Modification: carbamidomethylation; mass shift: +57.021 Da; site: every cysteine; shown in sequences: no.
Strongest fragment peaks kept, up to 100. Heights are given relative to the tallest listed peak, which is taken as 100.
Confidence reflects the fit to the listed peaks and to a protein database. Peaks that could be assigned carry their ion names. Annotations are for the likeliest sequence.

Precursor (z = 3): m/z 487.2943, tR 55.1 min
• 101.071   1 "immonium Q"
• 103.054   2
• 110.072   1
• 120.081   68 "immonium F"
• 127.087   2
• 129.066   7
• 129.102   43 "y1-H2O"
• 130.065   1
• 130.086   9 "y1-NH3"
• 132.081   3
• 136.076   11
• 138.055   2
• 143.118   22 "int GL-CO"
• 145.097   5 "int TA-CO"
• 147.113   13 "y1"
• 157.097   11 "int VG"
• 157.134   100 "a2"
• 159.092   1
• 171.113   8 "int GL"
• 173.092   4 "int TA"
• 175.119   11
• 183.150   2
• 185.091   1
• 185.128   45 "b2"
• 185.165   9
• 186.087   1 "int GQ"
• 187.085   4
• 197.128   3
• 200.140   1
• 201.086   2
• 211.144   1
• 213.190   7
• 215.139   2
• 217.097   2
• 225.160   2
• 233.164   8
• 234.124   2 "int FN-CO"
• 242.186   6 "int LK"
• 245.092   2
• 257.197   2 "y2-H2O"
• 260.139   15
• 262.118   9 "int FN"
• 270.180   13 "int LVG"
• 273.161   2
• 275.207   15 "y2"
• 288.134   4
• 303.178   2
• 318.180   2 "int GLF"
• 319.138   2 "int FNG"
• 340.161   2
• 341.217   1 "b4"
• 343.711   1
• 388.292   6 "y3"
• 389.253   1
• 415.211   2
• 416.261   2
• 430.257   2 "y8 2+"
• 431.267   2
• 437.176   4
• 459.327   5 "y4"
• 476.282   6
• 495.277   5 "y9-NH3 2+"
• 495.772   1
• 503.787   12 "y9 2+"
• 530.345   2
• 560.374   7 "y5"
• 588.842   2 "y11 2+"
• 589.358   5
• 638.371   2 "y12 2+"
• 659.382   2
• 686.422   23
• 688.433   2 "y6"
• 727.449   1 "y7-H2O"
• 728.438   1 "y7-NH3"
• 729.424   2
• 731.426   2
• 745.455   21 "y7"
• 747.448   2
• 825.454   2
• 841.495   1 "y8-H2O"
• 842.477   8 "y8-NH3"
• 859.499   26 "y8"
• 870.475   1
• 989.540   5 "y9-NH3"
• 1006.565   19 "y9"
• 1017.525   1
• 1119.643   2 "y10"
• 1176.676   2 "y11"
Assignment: ALVGLFNGQTALKK 0.99
Mods: none | Precursor mass error: +3.6 ppm | Share of listed intensity explained: 75% | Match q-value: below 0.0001 | Residues whose order the peaks leave open: A1-L2

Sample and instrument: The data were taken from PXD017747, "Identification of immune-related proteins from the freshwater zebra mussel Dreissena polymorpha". The sample derives from Dreissena polymorpha. The digesting enzyme was trypsin. Acquisition instrument: Q Exactive HF.